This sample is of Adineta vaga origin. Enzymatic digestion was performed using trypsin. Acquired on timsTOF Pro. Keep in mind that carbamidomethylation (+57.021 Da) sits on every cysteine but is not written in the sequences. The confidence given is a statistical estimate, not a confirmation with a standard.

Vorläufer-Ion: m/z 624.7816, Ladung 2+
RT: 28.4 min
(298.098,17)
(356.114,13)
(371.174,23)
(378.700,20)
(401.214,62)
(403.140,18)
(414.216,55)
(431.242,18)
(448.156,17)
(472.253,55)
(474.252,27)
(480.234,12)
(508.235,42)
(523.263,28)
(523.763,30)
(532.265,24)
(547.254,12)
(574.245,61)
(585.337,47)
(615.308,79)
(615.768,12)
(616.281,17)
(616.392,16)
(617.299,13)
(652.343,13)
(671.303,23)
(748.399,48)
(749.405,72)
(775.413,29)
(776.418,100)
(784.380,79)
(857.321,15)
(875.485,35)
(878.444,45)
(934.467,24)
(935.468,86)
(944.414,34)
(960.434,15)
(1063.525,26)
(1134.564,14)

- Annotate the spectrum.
  784.380 b6, 574.245 b4, 414.216 b3, 508.235 internal LHCP, 944.414 b7, 371.174 internal CPL, 671.303 b5, 448.156 y4-NH3, 615.768 p-H2O^2

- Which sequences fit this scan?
  * YLHCPLCGQT: 98%

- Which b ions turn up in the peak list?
  b3, b4, b5, b6 and b7.